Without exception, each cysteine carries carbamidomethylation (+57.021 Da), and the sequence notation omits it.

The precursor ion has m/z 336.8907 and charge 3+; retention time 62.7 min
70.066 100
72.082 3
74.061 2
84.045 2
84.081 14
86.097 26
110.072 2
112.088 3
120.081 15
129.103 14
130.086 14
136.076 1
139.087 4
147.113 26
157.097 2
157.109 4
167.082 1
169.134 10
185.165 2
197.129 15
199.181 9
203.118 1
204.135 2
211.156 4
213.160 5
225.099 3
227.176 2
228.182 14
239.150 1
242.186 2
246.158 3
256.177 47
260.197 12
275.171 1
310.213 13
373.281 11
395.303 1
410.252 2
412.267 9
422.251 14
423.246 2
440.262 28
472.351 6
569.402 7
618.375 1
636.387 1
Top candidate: RVPSPVLIK (99%)
PTMs: none
Calculated mass: 1007.6492 Da
Precursor error: +1.1 ppm
Bonds covered: 6 of 8
Fragment assignments: 147.113 -> y1 +K, 74.061 -> y1++, 260.197 -> y2 +I, 373.281 -> y3 +L, 472.351 -> y4 +V, 569.402 -> y5 +P, 256.177 -> b2 +RV, 440.262 -> b4 +PS, 636.387 -> b6 +PV, 129.103 -> y1-H2O, 130.086 -> y1-NH3, 242.186 -> y2-H2O, 239.150 -> b2-NH3, 120.081 -> b2-NH3++, 422.251 -> b4-H2O, 618.375 -> b6-H2O, 228.182 -> a2, 412.267 -> a4, 169.134 -> int(VP-CO), 185.165 -> int(VL-CO), 197.129 -> int(VP), 199.181 -> int(LI-CO), 213.160 -> int(VL), 227.176 -> int(LI), 310.213 -> int(PVL), 70.066 -> immonium P, 72.082 -> immonium V, 84.081 -> immonium K-NH3, 86.097 -> immonium L/I, 112.088 -> immonium R-NH3

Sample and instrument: Taxonomy: Homo sapiens. Sample conditions: material: cell line; strain: OVCAR5. Protein digestion was performed with trypsin. Fragmentation: HCD.